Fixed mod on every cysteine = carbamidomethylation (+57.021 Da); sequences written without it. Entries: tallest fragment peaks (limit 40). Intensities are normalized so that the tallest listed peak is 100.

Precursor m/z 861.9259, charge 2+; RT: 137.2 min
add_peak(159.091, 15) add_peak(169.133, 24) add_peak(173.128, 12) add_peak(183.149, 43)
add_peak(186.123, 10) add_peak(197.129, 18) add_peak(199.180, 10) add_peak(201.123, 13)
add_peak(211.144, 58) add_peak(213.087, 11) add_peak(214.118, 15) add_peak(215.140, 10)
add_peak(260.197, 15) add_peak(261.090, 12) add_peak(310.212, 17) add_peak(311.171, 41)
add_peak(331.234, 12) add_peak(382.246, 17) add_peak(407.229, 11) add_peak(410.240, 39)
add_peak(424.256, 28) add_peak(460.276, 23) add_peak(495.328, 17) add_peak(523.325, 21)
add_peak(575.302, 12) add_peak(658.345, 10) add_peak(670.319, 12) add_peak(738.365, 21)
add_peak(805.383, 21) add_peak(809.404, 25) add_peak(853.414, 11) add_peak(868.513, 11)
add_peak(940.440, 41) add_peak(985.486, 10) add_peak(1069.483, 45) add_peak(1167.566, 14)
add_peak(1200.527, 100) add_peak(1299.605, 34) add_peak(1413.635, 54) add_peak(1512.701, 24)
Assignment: LPVNVMEMAYDEALK (very strong)
Elemental formula: C76H123N17O24S2
Theoretical neutral mass: 1721.8368 Da
Error: +0.2 ppm
Share of listed intensity explained: 87%
Backbone bonds with an ion: 13 of 14
Species: Aquifex aeolicus
Precursor neutral mass: 1721.837 Da
Ions assigned: internal-PV-CO 169.133 | a2 183.149 | internal-VN-CO 186.123 | internal-PV 197.129 | b2 211.144 | internal-VN 214.118 | y2 260.197 | internal-ME 261.090 | b3 310.212 | internal-PVN 311.171 | y3 331.234 | b4-NH3 407.229 | internal-PVNV 410.240 | b4 424.256 | y4 460.276 | a5 495.328 | b5 523.325 | y5 575.302 | internal-PVNVME 670.319 | y6 738.365 | y14++ 805.383 | y7 809.404 | precursor-NH3++ 853.414 | y8 940.440 | b9 985.486 | y9 1069.483 | y10 1200.527 | y11 1299.605 | y12 1413.635 | y13 1512.701

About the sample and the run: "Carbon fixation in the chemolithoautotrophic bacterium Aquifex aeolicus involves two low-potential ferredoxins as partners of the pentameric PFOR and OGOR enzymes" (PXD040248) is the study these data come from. Organism(s): Aquifex aeolicus. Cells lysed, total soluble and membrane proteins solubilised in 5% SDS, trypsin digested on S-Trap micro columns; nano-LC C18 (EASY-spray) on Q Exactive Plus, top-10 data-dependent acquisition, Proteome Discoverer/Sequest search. Conditions of this sample: strain: VF5; material: cells; medium: SME mineral medium with thiosulfate under H2/CO2; time: late exponential phase; extract: total protein extract (5% SDS), S-Trap digestion. enzyme=trypsin. The method of fragmentation was HCD.